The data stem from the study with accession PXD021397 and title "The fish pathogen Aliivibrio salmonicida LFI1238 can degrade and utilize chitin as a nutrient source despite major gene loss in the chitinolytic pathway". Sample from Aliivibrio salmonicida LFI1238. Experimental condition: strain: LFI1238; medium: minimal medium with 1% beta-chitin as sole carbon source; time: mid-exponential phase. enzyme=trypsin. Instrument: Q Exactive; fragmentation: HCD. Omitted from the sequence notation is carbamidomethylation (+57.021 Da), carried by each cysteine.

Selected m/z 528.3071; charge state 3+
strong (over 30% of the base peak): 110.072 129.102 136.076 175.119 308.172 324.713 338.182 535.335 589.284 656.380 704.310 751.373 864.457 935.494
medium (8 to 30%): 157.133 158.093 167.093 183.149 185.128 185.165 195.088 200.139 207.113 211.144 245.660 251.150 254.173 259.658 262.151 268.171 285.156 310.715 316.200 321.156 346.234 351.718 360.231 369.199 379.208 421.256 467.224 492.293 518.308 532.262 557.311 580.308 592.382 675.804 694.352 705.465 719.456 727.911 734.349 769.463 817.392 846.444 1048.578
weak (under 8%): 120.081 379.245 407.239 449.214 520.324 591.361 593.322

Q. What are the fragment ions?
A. 175.119 = y1; 338.182 = y2; 467.224 = y3; 580.308 = y4; 694.352 = y5; 751.373 = y6; 864.457 = y7; 935.494 = y8; 1048.578 = y9; 593.322 = y10^2+; 727.911 = y13^2+; 535.335 = b5; 268.171 = b5^2+; 324.713 = b6^2+; 719.456 = b7; 360.231 = b7^2+; 158.093 = y1-17; 321.156 = y2-17; 449.214 = y3-18; 734.349 = y6-17; 846.444 = y7-18; 211.144 = b2-17; 518.308 = b5-17; 259.658 = b5-17^2+; 316.200 = b6-17^2+; 351.718 = b7-17^2+; 157.133 = internal LA-28; 167.093 = internal GH-28; 185.128 = internal LA; 195.088 = internal GH; 251.150 = internal HL; 285.156 = internal LGN; 308.172 = internal IGH; 379.208 = internal GHLA; 407.239 = internal VIGH; 421.256 = internal IGHL; 110.072 = H immonium; 136.076 = Y immonium

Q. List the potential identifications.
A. KVIGHLALGNLEYR (confidence 0.99)
Probably co-isolated: KPM(+15.99)ALVILDGYGHR [z=3] - 369.199 = y3; 532.262 = y4; 557.311 = b5; 589.284 = y5; 656.380 = b6; 704.310 = y6; 769.463 = b7; 817.392 = y7